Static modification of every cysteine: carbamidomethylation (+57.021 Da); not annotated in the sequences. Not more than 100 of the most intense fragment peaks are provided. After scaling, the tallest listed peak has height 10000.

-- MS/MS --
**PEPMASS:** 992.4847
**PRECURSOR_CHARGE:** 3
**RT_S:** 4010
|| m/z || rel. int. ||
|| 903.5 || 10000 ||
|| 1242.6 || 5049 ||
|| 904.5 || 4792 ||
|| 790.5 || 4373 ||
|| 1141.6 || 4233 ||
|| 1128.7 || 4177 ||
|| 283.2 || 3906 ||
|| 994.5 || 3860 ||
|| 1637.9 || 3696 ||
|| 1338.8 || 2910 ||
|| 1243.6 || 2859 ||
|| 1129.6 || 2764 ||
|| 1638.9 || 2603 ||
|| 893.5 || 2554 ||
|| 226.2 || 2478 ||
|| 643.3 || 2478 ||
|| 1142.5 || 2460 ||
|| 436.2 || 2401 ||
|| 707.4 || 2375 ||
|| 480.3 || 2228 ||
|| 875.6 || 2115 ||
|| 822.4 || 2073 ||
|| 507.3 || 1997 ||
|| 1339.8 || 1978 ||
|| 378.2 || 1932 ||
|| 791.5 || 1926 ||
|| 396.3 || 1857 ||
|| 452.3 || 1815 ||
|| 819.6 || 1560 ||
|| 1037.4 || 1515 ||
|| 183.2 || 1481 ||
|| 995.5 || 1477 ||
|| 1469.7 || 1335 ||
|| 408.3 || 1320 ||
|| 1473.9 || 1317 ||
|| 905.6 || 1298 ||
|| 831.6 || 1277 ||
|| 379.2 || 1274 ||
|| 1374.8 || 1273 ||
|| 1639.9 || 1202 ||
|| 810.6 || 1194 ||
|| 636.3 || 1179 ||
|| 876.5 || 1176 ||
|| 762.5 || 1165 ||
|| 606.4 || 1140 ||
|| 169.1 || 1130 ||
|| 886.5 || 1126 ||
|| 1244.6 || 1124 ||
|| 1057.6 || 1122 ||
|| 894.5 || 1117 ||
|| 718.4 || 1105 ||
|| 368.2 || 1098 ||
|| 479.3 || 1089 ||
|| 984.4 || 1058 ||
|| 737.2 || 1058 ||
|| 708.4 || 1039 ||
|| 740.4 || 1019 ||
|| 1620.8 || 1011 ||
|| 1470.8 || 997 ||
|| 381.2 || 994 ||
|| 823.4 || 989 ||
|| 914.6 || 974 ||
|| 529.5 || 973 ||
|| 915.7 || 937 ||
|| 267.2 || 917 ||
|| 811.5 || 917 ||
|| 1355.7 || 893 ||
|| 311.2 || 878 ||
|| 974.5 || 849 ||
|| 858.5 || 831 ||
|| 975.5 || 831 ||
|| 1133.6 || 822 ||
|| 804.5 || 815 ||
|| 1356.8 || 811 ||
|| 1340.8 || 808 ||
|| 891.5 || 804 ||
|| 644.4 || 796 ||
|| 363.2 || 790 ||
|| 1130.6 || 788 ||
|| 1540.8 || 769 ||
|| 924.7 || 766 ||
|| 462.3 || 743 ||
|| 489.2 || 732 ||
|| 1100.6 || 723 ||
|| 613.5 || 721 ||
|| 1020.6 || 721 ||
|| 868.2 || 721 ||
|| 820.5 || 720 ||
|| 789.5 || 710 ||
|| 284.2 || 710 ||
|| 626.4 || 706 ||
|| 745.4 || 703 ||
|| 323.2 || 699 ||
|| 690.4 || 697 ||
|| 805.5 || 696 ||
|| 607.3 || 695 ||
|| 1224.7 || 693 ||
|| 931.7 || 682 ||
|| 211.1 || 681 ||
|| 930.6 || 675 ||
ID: HENVYFLPGAPLPANLTFTADAEECAK
Assignment confidence: 99%
PTMs: only the fixed ones | Chemical formula: C134H199N33O42S | Calculated monoisotopic mass: 2974.4171 Da | Mass error: +5.1 ppm | Intensity explained: 66% | Bonds covered: 22 of 26 | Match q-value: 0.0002 | Residues whose order the peaks leave open: H1-E2, P8-G9, C25-K27
What each peak is: 378.2 y3, 507.3 y4, 636.3 y5, 707.4 y6, 822.4 y7, 893.5 y8, 994.5 y9, 1141.6 y10, 1242.6 y11, 1355.7 y12, 1469.7 y13, 1540.8 y14, 1637.9 y15, 819.6 y15²⁺, 924.7 y17²⁺, 1037.4 y20²⁺, 267.2 b2, 381.2 b3, 480.3 b4, 643.3 b5, 790.5 b6, 903.5 b7, 1057.6 b9, 529.5 b9²⁺, 1128.7 b10, 613.5 b11²⁺, 1338.8 b12, 718.4 b13²⁺, 489.2 y4-H2O, 690.4 y6-NH3, 1224.7 y11-H2O, 363.2 b3-H2O, 462.3 b4-H2O, 626.4 b5-NH3, 886.5 b7-NH3, 858.5 b16-H2O²⁺, 1100.6 a10, 452.3 b7²⁺ or a4, 1620.8 b15 or y15-NH3, 644.4 b5+i, 708.4 y6+i, 791.5 b6+i, 823.4 y7+i, 894.5 y8+i, 904.5 b7+i, 995.5 y9+i, 1129.6 b10+i, 1142.5 y10+i, 1243.6 y11+i, 1339.8 b12+i, 1356.8 y12+i, 1470.8 y13+i, 1638.9 y15+i

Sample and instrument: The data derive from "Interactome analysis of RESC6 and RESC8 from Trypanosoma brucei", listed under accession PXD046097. The specimen is from Trypanosoma brucei. Conditions of this sample: strain: procyclic form 29-13; material: mitochondrial extract; extract: streptavidin pulldown of biotinylated proteins; genotype: RESC8-TurboID, RESC14 RNAi. The protease here was trypsin. For these measurements the instrument was Orbitrap Fusion Lumos and fragmentation was done by HCD. MS2 resolution: low (0.5 m/z tolerance).